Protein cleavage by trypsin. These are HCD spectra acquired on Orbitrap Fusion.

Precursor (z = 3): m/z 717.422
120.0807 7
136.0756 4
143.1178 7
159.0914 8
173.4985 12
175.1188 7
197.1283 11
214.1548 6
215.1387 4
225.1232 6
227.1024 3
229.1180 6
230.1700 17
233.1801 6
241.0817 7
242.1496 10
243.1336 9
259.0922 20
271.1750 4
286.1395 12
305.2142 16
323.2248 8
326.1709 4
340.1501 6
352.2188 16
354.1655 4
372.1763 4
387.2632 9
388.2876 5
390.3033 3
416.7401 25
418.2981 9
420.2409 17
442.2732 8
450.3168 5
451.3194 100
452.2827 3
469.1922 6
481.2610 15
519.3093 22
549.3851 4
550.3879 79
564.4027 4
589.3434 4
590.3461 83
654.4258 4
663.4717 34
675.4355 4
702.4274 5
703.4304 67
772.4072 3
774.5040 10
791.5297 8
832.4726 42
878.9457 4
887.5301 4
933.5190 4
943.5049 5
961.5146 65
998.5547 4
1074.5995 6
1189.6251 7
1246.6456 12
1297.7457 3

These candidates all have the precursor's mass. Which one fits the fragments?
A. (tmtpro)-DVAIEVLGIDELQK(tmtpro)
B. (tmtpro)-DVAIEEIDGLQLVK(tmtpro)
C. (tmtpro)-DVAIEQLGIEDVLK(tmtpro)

Choice B ((tmtpro)-DVAIEEIDGLQLVK(tmtpro)). The counts of b and y ions that match are 6 for A, 13 for B and 8 for C.

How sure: confident, 99%
Ion assignments:
451.3194  y1 +K(tmtpro)
550.3879  y2 +V
663.4717  y3 +L
791.5297  y4 +Q
420.2409  b1 +(tmtpro)-D
519.3093  b2 +V
590.3461  b3 +A
703.4304  b4 +I
832.4726  b5 +E
961.5146  b6 +E
1074.5995  b7 +I
1189.6251  b8 +D
1246.6456  b9 +G
774.5040  y4-NH3
943.5049  b6-H2O
675.4355  a4
933.5190  a6
214.1548  internal LQ-CO
215.1387  internal IE-CO
225.1232  internal IE-H2O
229.1180  internal ID
241.0817  internal EE-H2O
242.1496  internal LQ
243.1336  internal IE
259.0922  internal EE
286.1395  internal IDG
354.1655  internal IEE-H2O
372.1763  internal IEE
305.2142  tag ion